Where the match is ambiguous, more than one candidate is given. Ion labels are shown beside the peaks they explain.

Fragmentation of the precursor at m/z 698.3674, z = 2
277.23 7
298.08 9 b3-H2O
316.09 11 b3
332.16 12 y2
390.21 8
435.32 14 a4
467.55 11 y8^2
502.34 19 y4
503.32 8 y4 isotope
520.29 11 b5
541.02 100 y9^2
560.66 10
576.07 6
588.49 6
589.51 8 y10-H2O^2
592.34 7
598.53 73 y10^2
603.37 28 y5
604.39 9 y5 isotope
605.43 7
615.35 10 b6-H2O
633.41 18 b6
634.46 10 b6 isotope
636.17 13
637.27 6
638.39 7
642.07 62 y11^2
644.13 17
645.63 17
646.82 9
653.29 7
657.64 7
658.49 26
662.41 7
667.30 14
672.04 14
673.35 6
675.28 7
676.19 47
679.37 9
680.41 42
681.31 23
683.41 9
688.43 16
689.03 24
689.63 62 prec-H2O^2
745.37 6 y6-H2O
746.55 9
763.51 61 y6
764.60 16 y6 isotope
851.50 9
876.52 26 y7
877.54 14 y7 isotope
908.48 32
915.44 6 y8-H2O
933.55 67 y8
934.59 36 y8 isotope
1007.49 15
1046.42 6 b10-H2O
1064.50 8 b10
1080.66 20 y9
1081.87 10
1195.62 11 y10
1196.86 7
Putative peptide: LSDFGLC(+57.02)TGLK(+57.02)K (prob. 70%)

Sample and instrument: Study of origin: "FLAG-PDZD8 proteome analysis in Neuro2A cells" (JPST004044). The sample material stems from Mus musculus. The sample: strain: Neuro2A; material: cells; extract: FLAG immunoprecipitate. Digestion enzyme: trypsin. The instrument in this experiment was LTQ Orbitrap. Fragments were measured at unit resolution, so match them within 0.5 m/z.